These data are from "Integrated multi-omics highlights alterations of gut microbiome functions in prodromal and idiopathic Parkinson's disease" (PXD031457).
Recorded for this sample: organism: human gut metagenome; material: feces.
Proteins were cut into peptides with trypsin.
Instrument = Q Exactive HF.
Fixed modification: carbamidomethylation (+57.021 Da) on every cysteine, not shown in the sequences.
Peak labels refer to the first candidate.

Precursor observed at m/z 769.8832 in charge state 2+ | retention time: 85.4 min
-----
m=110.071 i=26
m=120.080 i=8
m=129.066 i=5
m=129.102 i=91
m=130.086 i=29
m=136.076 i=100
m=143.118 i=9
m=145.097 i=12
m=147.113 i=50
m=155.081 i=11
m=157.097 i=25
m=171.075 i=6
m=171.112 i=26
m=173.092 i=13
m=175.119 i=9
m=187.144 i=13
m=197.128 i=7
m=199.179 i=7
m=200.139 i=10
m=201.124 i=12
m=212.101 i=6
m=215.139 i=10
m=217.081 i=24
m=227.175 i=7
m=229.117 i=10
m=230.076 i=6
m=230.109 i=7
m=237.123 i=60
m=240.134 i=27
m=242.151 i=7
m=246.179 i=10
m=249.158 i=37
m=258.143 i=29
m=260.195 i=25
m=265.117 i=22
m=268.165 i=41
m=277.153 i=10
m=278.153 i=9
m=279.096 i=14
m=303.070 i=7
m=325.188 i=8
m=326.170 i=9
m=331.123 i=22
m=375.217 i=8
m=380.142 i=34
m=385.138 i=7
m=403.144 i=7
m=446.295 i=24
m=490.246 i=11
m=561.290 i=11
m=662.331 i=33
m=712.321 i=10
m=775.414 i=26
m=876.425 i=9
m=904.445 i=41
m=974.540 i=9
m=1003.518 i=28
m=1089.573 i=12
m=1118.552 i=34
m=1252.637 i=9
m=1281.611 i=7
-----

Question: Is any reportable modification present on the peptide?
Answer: None.

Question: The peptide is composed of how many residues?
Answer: It has 14 residues.

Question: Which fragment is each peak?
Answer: y1 147.113, y2 260.195, y3 375.217, y4 490.246, y5 561.290, y6 662.331, y7 775.414, y8 904.445, y9 1003.518, y10 1118.552, y11 1281.611, b2 157.097, b3 258.143, y1-NH3 130.086, b3-H2O 240.134, a2 129.102, internal TA-CO 145.097, internal TA-H2O 155.081, internal TA 173.092, internal LT-CO 187.144, internal LT-H2O 197.128, internal VT 201.124, internal LT 215.139, internal VE 229.117, internal TY-CO 237.123, internal TY 265.117, internal YD 279.096, internal TYD 380.142, internal TADD 403.144, Y immonium 136.076

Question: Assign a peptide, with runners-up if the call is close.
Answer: GVTYDVELTADDLK (firm)

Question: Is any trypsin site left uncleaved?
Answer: It has none.

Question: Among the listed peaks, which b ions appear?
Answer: b2 and b3.